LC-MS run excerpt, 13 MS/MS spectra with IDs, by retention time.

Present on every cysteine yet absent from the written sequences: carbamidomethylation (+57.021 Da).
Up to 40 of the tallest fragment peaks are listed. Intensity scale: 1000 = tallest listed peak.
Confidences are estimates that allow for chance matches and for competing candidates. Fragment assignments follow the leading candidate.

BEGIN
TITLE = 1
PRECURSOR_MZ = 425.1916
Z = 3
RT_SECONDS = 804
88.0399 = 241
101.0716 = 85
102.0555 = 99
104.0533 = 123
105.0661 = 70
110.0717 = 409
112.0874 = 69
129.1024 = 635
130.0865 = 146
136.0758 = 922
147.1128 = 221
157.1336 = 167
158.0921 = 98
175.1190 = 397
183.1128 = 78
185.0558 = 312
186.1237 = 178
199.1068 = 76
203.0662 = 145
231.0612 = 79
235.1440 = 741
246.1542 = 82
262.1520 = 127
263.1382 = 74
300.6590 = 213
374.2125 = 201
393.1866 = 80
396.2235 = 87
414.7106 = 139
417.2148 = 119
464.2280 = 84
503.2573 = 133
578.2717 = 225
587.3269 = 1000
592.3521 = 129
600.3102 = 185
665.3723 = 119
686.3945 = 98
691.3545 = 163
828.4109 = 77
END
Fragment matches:
ion	m/z
y(1) +R	175.12
y(2) +S	262.15
y(3) +M	393.19
y(4) +A	464.23
y(5) +N	578.27
y(6) +I	691.35
y(7) +H	828.41
y(7)^2+	414.71
b(2) +DD	231.06
y(1)-NH3	158.09
a(1)	88.04
a(2)	203.07
immonium Q	101.07
immonium M	104.05
immonium H	110.07
immonium R-NH3	112.09
Rank 1: DDSQHINAMSR (confident)
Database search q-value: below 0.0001 | Protein: Kynurenine 3-monooxygenase (kmo, Q1DDU6) | Protein's organism: Myxococcus xanthus | Residues the ladder does not order: S3-Q4

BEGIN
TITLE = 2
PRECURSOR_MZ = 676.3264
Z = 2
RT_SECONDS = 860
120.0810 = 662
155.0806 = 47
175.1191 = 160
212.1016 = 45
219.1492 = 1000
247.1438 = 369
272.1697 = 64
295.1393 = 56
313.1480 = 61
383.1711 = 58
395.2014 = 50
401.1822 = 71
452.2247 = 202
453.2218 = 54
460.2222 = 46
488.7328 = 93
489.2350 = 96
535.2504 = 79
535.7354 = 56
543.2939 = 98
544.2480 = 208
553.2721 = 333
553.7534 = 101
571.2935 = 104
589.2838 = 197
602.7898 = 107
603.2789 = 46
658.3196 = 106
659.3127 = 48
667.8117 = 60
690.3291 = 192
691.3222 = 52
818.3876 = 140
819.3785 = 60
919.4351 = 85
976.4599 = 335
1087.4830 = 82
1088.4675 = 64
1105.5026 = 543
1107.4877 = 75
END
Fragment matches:
ion	m/z
y(1) +R	175.12
y(3) +GY	395.20
y(4) +G	452.22
y(5) +H	589.28
y(6) +T	690.33
y(7) +Q	818.39
y(8) +T	919.44
y(8)^2+	460.22
y(9) +G	976.46
y(9)^2+	488.73
y(10) +E	1105.50
y(11)^2+ +V	602.79
b(2) +FV	247.14
y(7)-NH3^2+	401.18
y(10)-H2O	1087.48
y(10)-NH3	1088.47
y(10)-H2O^2+	544.25
a(2)	219.15
precursor-NH3^2+	667.81
immonium F	120.08
y(9)^2+ M+1	489.24
Rank 1: FVEGTQTHGGYR (confident)
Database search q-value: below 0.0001 | Protein: DNA helicase (MXAN_5972, Q1CZR6) | Protein's organism: Myxococcus xanthus | Residues the ladder does not order: G10-Y11

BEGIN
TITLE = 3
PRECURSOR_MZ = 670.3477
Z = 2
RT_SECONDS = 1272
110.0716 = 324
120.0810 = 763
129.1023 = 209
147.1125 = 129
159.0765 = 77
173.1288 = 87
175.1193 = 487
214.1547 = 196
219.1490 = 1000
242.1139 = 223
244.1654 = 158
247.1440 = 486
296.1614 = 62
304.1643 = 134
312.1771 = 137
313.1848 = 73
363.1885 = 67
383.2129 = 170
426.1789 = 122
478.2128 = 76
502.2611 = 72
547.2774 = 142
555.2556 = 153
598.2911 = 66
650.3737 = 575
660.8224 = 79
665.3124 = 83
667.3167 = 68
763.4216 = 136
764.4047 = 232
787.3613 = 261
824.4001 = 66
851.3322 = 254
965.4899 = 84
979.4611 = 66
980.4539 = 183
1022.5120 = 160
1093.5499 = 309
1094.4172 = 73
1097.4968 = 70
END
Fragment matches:
ion	m/z
y(1) +R	175.12
y(2) +H	312.18
y(3) +A	383.21
y(6) +PGL	650.37
y(9) +NSN	965.49
y(10) +G	1022.51
y(11) +A	1093.55
y(11)^2+	547.28
b(2) +VF	247.14
a(2)	219.15
immonium H	110.07
immonium F	120.08
Rank 1: VFAGNSNPGLAHR (confident)
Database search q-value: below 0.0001 | Protein: Ribose-phosphate pyrophosphokinase (prs, Q1D294) | Protein's organism: Myxococcus xanthus | Residues the ladder does not order: V1-F2, N5-N7, P8-L10

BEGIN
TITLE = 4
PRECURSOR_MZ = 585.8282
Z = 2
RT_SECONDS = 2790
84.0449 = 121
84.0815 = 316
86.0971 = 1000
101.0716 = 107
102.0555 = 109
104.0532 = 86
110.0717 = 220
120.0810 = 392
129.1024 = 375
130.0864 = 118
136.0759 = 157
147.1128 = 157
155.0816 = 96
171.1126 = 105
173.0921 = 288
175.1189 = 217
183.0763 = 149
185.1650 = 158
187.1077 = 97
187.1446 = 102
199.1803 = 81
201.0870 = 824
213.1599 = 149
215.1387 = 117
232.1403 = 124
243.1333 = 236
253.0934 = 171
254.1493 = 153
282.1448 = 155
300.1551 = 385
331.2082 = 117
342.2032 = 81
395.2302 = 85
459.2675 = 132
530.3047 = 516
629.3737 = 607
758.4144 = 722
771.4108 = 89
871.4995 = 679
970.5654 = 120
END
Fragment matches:
ion	m/z
y(1) +R	175.12
y(2) +G	232.14
y(3) +V	331.21
y(4) +Q	459.27
y(5) +A	530.30
y(6) +V	629.37
y(7) +E	758.41
y(8) +L	871.50
y(9) +V	970.57
b(2) +EA	201.09
b(3) +V	300.16
b(2)-H2O	183.08
b(3)-H2O	282.14
b(4)-H2O	395.23
a(1)	102.06
a(2)	173.09
internal AV	171.11
internal VL-CO	185.17
internal VL	213.16
internal LE-CO	215.14
internal LE	243.13
internal VLE	342.20
immonium E-H2O	84.04
immonium L/I	86.10
immonium Q	101.07
Rank 1: EAVLEVAQVGR (confident)
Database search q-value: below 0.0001 | Protein: DNA repair protein (MXAN_3572, Q1D6G1) | Protein's organism: Myxococcus xanthus | Residues the ladder does not order: E1-A2

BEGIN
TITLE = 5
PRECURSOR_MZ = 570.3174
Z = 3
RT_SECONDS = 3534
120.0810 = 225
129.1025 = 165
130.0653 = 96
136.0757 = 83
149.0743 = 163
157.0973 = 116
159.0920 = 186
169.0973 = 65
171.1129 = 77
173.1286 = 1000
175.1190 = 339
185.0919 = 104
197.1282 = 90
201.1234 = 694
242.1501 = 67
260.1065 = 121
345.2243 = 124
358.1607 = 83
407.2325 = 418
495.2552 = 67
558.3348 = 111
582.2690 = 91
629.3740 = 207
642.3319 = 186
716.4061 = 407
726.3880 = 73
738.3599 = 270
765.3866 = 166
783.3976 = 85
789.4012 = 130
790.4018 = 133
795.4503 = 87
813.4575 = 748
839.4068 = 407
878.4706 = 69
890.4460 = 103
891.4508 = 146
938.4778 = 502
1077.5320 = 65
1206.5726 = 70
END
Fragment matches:
ion	m/z
y(1) +R	175.12
y(3) +GL	345.22
y(5) +NV	558.33
y(6) +A	629.37
y(7) +S	716.41
y(8) +P	813.46
y(8)^2+	407.23
b(10)	783.40
y(8)-H2O	795.45
b(6)-H2O	495.26
b(10)-H2O	765.39
b(11)-H2O	878.47
Rank 1: GPTGTVVGGGLPSANVGLR (fairly confident)
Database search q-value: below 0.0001 | Protein: Isocitrate dehydrogenase, NAD-dependent (MXAN_6337, Q1CYR1) | Protein's organism: Myxococcus xanthus | Residues the ladder does not order: G1-G10, N15-V16, G17-L18

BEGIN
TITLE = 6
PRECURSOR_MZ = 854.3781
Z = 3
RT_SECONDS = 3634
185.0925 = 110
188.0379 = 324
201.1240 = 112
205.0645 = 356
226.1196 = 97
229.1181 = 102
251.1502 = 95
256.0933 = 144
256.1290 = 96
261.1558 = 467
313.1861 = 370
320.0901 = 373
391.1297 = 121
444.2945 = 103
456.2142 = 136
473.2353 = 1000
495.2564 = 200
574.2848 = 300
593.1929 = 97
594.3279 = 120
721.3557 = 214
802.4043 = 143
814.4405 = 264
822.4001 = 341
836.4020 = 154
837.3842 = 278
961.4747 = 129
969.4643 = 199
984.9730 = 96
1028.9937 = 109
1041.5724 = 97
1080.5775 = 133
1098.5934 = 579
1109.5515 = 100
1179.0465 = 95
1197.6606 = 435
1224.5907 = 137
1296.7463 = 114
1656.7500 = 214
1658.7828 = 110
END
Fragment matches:
ion	m/z
y(2) +NK	261.16
y(4) +PD	473.24
y(5) +T	574.28
y(6) +F	721.36
y(7) +T	822.40
y(8) +F	969.46
y(15)	1656.75
y(18)^2+ +PSK	984.97
y(22)^2+	1179.05
b(2) +GM(ox)	205.06
b(3) +D	320.09
b(4) +A	391.13
b(6) +DS	593.19
y(4)-NH3	456.21
b(3)-CH4SO	256.09
internal SP	185.09
internal PSK	313.19
Rank 1: GM(ox)DADSPSKPFGGAEEFTFTPDNK (fairly confident)
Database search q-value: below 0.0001 | Protein: Peptidase, S9C (Acylaminoacyl-peptidase) subfamily (MXAN_6601, Q1CY03) | Protein's organism: Myxococcus xanthus | Residues the ladder does not order: G1-M2, D5-S6, P7-K9, P10-E16, P21-D22, N23-K24

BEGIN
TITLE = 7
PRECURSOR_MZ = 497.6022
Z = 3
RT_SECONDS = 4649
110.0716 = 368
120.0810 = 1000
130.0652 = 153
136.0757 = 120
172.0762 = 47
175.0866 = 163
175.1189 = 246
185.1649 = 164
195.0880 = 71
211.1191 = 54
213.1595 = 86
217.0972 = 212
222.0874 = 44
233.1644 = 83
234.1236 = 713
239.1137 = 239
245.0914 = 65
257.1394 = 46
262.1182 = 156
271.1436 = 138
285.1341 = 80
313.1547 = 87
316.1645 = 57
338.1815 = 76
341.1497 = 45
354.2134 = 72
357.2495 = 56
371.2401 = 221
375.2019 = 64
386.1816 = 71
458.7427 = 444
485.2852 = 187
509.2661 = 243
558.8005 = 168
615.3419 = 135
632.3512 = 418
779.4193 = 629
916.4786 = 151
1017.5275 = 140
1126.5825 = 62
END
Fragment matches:
ion	m/z
y(1) +R	175.12
y(3) +PV	371.24
y(4) +N	485.29
y(5) +F	632.35
y(6) +F	779.42
y(7) +H	916.48
y(7)^2+	458.74
y(8) +T	1017.53
y(8)^2+	509.27
y(9)^2+ +V	558.80
y(10)^2+ +L	615.34
b(2) +NF	262.12
b(3) +L	375.20
y(3)-NH3	354.21
b(2)-NH3	245.09
a(2)	234.12
internal LV-CO	185.16
internal TH-CO	211.12
internal LV	213.16
internal TH	239.11
internal HF-CO	257.14
internal HF	285.13
internal VTH	338.18
internal THF	386.18
immonium H	110.07
immonium F	120.08
Rank 1: NFLVTHFFNPVR (confident)
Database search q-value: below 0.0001 | Protein: 3-hydroxyacyl-CoA dehydrogenase (MXAN_5136, Q1D233) | Protein's organism: Myxococcus xanthus | Residues the ladder does not order: N1-F2, P10-V11

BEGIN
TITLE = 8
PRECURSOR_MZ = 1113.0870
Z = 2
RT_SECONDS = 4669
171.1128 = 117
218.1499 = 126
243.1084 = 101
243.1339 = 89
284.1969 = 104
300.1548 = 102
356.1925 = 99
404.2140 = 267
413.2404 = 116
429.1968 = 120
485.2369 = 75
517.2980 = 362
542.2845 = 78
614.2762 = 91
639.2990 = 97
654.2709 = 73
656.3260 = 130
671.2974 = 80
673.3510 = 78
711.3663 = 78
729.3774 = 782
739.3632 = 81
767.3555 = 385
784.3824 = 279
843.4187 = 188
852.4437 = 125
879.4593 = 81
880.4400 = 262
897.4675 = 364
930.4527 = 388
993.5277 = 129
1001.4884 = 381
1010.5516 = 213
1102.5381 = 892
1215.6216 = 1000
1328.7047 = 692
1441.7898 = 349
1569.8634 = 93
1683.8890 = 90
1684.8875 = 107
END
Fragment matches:
ion	m/z
y(2) +AK	218.15
y(4) +GE	404.21
y(5) +L	517.30
y(7) +PD	729.38
y(8) +N	843.42
y(9) +S	930.45
y(10) +A	1001.49
y(11) +T	1102.54
y(12) +I	1215.62
y(13) +I	1328.70
y(14) +L	1441.79
y(16) +NQ	1683.89
b(2) +IG	171.11
b(3) +L	284.20
b(4) +E	413.24
b(5) +E	542.28
b(6) +N	656.33
b(7) +Q	784.38
b(8) +L	897.47
b(9) +I	1010.55
y(7)-H2O	711.37
b(6)-NH3	639.30
b(7)-NH3	767.36
b(8)-H2O	879.46
b(8)-NH3	880.44
b(9)-NH3	993.53
internal NQ	243.11
internal LE	243.13
internal GLE	300.15
internal NQL	356.19
internal GLEE	429.20
internal ENQL	485.24
y(16) M+1	1684.89
Rank 1: IGLEENQLIITASNPDLGEAK (confident)
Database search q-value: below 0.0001 | Protein: Beta sliding clamp (dnaN, Q1DFQ6) | Protein's organism: Myxococcus xanthus | Residues the ladder does not order: I1-G2, P15-D16, G18-E19, A20-K21

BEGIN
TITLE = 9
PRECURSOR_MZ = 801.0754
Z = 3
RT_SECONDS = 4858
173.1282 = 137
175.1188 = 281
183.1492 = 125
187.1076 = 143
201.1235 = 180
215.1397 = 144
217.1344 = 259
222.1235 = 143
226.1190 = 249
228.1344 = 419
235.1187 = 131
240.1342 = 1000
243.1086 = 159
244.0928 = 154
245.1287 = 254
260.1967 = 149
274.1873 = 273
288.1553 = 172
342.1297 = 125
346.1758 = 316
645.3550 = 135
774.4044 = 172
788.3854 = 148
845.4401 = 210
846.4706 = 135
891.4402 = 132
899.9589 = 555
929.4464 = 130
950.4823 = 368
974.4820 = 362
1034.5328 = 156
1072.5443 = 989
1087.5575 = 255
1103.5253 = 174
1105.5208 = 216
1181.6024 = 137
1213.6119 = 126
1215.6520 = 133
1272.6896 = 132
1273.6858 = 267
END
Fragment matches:
ion	m/z
y(2) +LK	260.20
y(6)	645.36
y(7) +E	774.40
y(8) +A	845.44
y(9) +E	974.48
y(10) +I	1087.56
y(11) +K	1215.65
y(16)^2+	899.96
y(17)^2+ +T	950.48
y(19)^2+ +PF	1072.54
y(16)-NH3^2+	891.44
b(2)-H2O	240.13
internal PF-CO	217.13
internal PF	245.13
internal PED	342.13
internal PFT	346.18
Rank 1: EKPFTPEDLEKIEAEANAELK (confident)
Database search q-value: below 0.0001 | Protein: Threonine--tRNA ligase (thrS, Q1D6E3) | Protein's organism: Myxococcus xanthus | Residues the ladder does not order: E1-K2, P3-F4, P6-E10, A16-E19, L20-K21

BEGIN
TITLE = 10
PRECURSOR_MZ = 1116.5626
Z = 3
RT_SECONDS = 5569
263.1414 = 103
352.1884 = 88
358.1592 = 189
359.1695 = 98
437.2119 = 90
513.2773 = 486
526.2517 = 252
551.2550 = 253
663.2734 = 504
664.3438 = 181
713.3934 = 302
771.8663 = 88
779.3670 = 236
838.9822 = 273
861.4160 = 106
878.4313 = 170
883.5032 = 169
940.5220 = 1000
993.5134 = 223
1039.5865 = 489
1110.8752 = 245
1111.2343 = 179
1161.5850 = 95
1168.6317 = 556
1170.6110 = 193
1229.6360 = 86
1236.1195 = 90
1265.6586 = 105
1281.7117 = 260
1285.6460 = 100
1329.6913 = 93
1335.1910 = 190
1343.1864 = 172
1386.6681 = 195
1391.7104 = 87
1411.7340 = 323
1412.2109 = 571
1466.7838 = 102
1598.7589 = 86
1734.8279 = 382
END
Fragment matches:
ion	m/z
y(5)	513.28
y(7) +SL	713.39
y(9) +GL	883.50
y(10) +G	940.52
y(11) +V	1039.59
y(12) +E	1168.63
y(13) +L	1281.71
y(15) +GQ	1466.78
y(30)^2+	1411.73
b(3) +LDE	358.16
b(5) +PA	526.25
b(15)	1386.67
precursor-NH3^3+	1110.88
internal PGSAHT	551.26
Rank 1: LDEPAPPGSAHTGGVGFGFSGQLEVGGLSLPSGPR (fairly confident)
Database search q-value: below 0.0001 | Protein: Uncharacterized protein (MXAN_6751, Q1CXK5) | Protein's organism: Myxococcus xanthus | Residues the ladder does not order: L1-E3, P4-A5, P6-V15, G16-S20, G21-Q22, G27-L28, S29-L30, P31-R35

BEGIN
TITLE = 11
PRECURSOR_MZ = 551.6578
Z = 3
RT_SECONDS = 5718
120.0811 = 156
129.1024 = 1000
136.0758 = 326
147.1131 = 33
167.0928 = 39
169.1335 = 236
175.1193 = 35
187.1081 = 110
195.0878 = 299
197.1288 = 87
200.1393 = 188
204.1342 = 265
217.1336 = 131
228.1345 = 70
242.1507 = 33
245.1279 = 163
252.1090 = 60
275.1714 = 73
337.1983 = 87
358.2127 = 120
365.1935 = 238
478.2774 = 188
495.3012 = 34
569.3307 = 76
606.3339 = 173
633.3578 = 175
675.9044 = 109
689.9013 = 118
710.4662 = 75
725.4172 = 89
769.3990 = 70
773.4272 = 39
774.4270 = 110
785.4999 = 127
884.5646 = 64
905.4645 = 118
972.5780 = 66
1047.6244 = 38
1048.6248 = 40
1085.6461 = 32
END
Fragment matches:
ion	m/z
y(2) +KG	204.13
y(3) +A	275.17
y(7)	785.50
y(8) +V	884.56
y(9) +Y	1047.62
b(2) +HG	195.09
b(3) +G	252.11
b(4) +I	365.19
b(5) +L	478.28
b(6) +Q	606.33
b(7) +Y	769.40
b(10)^2+ +VLR	569.33
b(11)^2+ +Q	633.36
b(12)^2+ +L	689.90
b(13)^2+ +A	725.42
y(2)-NH3	187.11
a(2)	167.09
a(4)	337.20
internal AK	200.14
internal GGI	228.13
internal LQ	242.15
immonium Y	136.08
y(9) M+1	1048.62
Rank 1: HGGILQYVLRQLAKG (confident)
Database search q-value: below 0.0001 | Protein: Aconitate hydratase (acnA, Q1DCK3) | Protein's organism: Myxococcus xanthus | Residues the ladder does not order: H1-G2, L9-R10, K14-G15

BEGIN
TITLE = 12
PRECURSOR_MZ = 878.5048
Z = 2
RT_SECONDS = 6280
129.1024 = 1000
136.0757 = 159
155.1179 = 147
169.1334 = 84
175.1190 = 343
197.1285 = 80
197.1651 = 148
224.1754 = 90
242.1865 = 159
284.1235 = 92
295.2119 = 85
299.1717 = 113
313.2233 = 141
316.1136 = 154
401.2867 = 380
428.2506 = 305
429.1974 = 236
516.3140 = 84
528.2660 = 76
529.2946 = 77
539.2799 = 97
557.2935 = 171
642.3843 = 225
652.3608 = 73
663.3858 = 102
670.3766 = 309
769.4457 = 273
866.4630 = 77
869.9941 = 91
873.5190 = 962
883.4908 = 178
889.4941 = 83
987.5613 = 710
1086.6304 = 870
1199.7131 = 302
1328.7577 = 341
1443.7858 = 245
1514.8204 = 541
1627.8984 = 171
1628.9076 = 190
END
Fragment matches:
ion	m/z
y(1) +R	175.12
y(3) +LI	401.29
y(4) +D	516.31
y(5) +F	663.39
y(7) +PI	873.52
y(8) +N	987.56
y(9) +V	1086.63
y(10) +I	1199.71
y(11) +E	1328.76
y(12) +D	1443.79
y(13) +A	1514.82
y(14) +L	1627.90
b(2) +KL	242.19
b(3) +A	313.22
b(4) +D	428.25
b(5) +E	557.29
b(6) +I	670.38
b(7) +V	769.45
b(8) +N	883.49
b(2)-H2O	224.18
b(3)-H2O	295.21
b(5)-H2O	539.28
b(6)-H2O	652.36
b(8)-NH3	866.46
a(5)	529.29
a(6)	642.38
precursor-NH3^2+	869.99
internal ADE	316.11
internal LADE	429.20
y(14) M+1	1628.91
Rank 1: KLADEIVNPIFDLIR (confident)
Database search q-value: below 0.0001 | Protein: D-lysine 5,6-aminomutase, alpha subunit (kamD, Q1D462) | Protein's organism: Myxococcus xanthus | Residues the ladder does not order: P9-I10

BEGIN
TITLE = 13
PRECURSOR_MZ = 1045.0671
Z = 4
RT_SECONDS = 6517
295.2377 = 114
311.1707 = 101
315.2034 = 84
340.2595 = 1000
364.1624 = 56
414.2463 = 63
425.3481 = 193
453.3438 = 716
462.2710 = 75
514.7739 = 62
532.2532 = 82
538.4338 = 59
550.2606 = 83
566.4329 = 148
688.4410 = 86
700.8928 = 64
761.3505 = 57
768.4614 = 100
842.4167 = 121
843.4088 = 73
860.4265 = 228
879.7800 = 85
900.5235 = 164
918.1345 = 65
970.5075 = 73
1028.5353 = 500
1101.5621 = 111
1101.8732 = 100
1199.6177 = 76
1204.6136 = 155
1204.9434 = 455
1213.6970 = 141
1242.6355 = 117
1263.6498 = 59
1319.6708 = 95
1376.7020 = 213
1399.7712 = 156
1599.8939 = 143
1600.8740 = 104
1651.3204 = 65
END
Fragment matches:
ion	m/z
y(3) +APK	315.20
y(4) +F	462.27
y(6) +LL	688.44
y(8) +PD	900.52
y(11) +GQK	1213.70
y(12) +W	1399.77
y(14) +SI	1599.89
y(24)^2+	1263.65
y(26)^2+ +PE	1376.70
y(26)^3+	918.13
y(31)^2+	1651.32
y(34)^3+ +PNV	1204.61
b(3) +ILL	340.26
b(4) +L	453.34
b(5) +I	566.43
y(25)-NH3^2+	1319.67
a(4)	425.35
a(5)	538.43
internal PNV	311.17
internal PHE	364.16
internal PHESV	550.26
y(34)^3+ M+1	1204.94
Rank 1: ILLLIPNVPHESVPEGGGAEDNVQVSIWGQKPDLLFAPK (fairly confident)
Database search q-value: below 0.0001 | Protein: Serine--tRNA ligase (serS, Q1DAZ4) | Protein's organism: Myxococcus xanthus | Residues the ladder does not order: P6-V8, P9-V13, P14-E15, G16-V25, S26-I27, G29-K31, P32-D33, A37-K39

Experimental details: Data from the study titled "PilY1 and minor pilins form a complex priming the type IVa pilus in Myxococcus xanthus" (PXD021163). The specimen is from Myxococcus xanthus DK 1622. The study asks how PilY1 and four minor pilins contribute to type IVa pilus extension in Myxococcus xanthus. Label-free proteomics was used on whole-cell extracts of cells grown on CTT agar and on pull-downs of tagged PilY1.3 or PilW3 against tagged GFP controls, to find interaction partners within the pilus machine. Conditions of this sample: strain: DK1622 derivative. Digestion protease: trypsin. The mass spectrometer used for acquisition was Q Exactive.